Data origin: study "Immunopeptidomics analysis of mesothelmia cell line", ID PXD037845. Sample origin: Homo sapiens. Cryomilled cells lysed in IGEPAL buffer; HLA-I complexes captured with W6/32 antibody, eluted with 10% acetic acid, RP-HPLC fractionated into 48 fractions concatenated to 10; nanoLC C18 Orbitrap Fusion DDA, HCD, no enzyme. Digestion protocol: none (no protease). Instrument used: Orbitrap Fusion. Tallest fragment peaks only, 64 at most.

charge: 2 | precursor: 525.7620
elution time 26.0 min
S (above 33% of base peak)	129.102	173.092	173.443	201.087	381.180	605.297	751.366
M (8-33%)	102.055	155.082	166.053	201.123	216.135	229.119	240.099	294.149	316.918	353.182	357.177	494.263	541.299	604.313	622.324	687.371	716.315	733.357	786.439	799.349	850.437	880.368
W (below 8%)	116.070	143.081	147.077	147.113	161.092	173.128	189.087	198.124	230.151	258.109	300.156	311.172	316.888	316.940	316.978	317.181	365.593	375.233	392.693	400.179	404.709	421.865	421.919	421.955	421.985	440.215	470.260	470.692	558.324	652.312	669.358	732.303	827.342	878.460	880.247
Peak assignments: 166.053 y1 | 294.149 y2 | 381.180 y3 | 494.263 y4 | 622.324 y5 | 751.366 y6 | 850.437 y7 | 201.087 b2 | 300.156 b3 | 230.151 y2-64 | 317.181 y3-64 | 558.324 y5-64 | 604.313 y5-18 | 605.297 y5-17 | 687.371 y6-64 | 733.357 y6-18 | 786.439 y7-64 | 173.092 a2 | 173.128 int LS-28 | 198.124 int SK-18 | 201.123 int LS | 216.135 int SK | 229.119 int EV | 240.099 int EQ-18 | 258.109 int EQ | 357.177 int VEQ | 470.260 int VEQL | 102.055 imm. E
Interpretation: AEVEQLSKM[Oxidation] (confident, 99%)
Modifications: oxidation on M9; Chemical formula: C43H75N11O17S; Mass error: +3.0 ppm; Explained intensity: 68%; Bonds covered: 7 of 8; Protein match: Laminin subunit beta-1 (LAMB1, P07942); Order not shown by the fragments: A1-E2